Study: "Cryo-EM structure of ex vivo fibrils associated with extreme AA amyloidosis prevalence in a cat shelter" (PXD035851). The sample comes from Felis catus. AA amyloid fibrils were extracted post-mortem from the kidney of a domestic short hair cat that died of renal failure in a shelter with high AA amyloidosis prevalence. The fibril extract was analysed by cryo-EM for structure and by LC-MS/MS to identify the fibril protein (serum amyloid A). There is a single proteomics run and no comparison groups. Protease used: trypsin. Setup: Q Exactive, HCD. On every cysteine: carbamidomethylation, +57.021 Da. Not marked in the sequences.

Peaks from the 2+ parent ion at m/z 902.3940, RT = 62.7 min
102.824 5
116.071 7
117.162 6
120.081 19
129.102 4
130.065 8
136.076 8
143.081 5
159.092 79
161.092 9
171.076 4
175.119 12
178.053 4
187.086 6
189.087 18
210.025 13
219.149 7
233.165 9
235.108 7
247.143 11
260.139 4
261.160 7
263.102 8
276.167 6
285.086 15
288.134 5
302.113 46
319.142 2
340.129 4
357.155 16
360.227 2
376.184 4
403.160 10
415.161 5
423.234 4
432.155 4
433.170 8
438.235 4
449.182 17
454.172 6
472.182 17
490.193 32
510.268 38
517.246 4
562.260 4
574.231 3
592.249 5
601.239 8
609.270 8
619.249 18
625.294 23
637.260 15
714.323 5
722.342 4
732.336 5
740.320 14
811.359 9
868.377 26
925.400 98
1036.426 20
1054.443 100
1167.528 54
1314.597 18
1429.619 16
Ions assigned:
- y1 +R, 175.119
- y2 +T, 276.167
- y3 +F, 423.234
- y4 +S, 510.268
- y5 +D, 625.294
- y6 +D, 740.320
- y7 +A, 811.359
- y8 +G, 868.377
- y9 +G, 925.400
- y10 +E, 1054.443
- y11 +I, 1167.528
- y12 +F, 1314.597
- y13 +D, 1429.619
- b2 +ST, 189.087
- b4 +WD, 490.193
- b5 +F, 637.260
- y10-18, 1036.426
- b2-18, 171.076
- b3-18, 357.155
- b4-18, 472.182
- b5-18, 619.249
- b6-18, 732.336
- a2, 161.092
- a5, 609.270
- int(FI-28), 233.165
- int(SF), 235.108
- int(TW-28), 260.139
- int(FI), 261.160
- int(DF), 263.102
- int(TW), 288.134
- int(WD), 302.113
- int(DFI), 376.184
- int(TWD), 403.160
- int(WDF), 449.182
- imm(F), 120.081
- imm(W), 159.092
Candidates, best first:
- STWDFIEGGADDSFTR	0.99
Modifications: none; Elemental formula: C79H110N20O29; Mass error: -0.7 ppm; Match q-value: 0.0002; Protein's organism: Felis catus; Measured neutral mass: 1802.773 Da; Order not shown by the fragments: S1-T2